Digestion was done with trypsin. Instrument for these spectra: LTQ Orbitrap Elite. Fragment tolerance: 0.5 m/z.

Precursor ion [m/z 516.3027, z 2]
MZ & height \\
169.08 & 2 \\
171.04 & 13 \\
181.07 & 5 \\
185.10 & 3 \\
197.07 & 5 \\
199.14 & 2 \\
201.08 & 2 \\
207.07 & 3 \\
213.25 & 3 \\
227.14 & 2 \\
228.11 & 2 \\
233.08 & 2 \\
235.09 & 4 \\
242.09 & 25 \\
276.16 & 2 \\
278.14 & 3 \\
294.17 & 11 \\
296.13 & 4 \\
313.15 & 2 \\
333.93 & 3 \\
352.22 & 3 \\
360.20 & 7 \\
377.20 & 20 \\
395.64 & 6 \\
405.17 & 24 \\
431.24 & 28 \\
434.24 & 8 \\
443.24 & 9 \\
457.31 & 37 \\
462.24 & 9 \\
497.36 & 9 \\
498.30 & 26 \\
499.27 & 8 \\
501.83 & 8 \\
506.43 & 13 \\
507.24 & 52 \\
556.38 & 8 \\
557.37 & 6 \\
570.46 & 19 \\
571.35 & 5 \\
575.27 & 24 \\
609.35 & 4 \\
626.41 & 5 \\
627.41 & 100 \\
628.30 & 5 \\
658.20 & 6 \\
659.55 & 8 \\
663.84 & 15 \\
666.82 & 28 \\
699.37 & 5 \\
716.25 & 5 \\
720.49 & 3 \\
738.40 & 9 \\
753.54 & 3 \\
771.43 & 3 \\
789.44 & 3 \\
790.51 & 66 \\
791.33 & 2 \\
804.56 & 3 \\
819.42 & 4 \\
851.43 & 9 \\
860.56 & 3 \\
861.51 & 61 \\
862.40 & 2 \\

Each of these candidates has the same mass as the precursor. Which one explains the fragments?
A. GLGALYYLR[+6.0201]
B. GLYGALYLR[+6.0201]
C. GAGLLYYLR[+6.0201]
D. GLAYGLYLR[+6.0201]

Pick D, GLAYGLYLR[+6.0201]. Number of matched b and y ions: 11 for A, 12 for B, 6 for C and 16 for D.

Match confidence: confident
Peak annotations: 181.07 [y1 +R[+6.0201]], 294.17 [y2 +L], 457.31 [y3 +Y], 570.46 [y4 +L], 627.41 [y5 +G], 790.51 [y6 +Y], 861.51 [y7 +A], 431.24 [y7^2+], 171.04 [b2 +GL], 242.09 [b3 +A], 405.17 [b4 +Y], 462.24 [b5 +G], 575.27 [b6 +L], 738.40 [b7 +Y], 851.43 [b8 +L], 276.16 [y2-H2O], 609.35 [y5-H2O], 377.20 [a4], 434.24 [a5], 507.24 [precursor-H2O^2+], 571.35 [y4 isotope], 628.30 [y5 isotope], 791.33 [y6 isotope], 862.40 [y7 isotope]